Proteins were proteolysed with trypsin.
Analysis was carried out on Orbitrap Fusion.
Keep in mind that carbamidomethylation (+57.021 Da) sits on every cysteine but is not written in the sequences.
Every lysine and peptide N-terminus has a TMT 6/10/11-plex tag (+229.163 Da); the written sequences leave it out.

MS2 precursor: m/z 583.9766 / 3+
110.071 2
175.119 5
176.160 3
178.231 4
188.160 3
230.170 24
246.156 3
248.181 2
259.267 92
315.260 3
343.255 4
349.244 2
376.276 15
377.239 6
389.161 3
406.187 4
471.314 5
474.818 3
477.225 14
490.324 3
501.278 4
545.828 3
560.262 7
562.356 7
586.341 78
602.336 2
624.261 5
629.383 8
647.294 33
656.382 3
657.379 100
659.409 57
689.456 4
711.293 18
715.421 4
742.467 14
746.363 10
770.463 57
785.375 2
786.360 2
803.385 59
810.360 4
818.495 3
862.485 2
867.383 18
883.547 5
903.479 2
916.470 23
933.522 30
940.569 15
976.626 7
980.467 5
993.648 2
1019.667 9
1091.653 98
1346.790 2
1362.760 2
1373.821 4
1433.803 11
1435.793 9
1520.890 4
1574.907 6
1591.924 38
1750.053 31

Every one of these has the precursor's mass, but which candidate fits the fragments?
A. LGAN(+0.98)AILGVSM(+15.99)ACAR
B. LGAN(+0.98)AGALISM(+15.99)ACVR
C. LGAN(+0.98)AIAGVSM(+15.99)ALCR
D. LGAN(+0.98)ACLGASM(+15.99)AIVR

A = LGAN(+0.98)AILGVSM(+15.99)ACAR. Matched b and y ions stand at 16 for A, 5 for B, 7 for C and 6 for D.

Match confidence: almost certain, 99%
Fragment assignments:
175.119: y1+
230.170: whole tag
246.156: y2+
315.260: a1+
343.255: b1+
389.161: y3-NH3+
406.187: y3+
471.314: b3+
477.225: y4+
560.262: y5-CH4SO+
586.341: b4+
624.261: y5+
629.383: a5+
647.294: y6-CH4SO+
657.379: b5+
711.293: y6+
742.467: a6+
746.363: y7-CH4SO+
770.463: b6+
803.385: y8-CH4SO+
810.360: y7+
867.383: y8+
883.547: b7+
916.470: y9-CH4SO+
940.569: b8+
980.467: y9+